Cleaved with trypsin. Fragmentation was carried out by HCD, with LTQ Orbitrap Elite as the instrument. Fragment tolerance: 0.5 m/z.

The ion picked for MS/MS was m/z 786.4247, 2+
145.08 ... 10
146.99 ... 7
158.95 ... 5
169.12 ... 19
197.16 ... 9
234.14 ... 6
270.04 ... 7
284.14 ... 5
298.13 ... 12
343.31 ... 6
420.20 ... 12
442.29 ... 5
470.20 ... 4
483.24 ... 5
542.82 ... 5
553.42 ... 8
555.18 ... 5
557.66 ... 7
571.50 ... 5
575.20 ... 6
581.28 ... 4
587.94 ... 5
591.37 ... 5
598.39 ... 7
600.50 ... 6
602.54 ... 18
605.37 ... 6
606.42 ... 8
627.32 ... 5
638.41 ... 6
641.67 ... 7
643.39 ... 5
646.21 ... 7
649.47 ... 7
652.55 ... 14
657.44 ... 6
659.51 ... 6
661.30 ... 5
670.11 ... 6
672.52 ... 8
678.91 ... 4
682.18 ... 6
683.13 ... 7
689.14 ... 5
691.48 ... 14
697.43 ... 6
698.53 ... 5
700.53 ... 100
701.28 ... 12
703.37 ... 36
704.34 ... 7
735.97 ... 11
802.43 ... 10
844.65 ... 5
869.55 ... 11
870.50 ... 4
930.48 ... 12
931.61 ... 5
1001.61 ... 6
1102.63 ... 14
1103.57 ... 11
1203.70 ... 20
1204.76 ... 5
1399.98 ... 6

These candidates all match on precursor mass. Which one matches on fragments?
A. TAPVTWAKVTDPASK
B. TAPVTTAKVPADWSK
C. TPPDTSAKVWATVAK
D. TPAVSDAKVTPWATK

Which one? B, TAPVTTAKVPADWSK. The counts of b and y ions that match are 11 for A, 19 for B, 5 for C and 12 for D.

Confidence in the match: very high, 99%
Identified fragments: 145.08 is a2, 146.99 is y1, 234.14 is y2, 270.04 is b3, 420.20 is y3, 442.29 is a5, 470.20 is b5, 553.42 is b6-H2O, 602.54 is y11²⁺, 606.42 is y5, 691.48 is y13-H2O²⁺, 700.53 is y13²⁺, 703.37 is y6, 704.34 is y6+i, 735.97 is y14²⁺, 802.43 is y7, 869.55 is b9, 870.50 is b9+i, 930.48 is y8, 931.61 is y8+i, 1001.61 is y9, 1102.63 is y10, 1103.57 is y10+i, 1203.70 is y11, 1204.76 is y11+i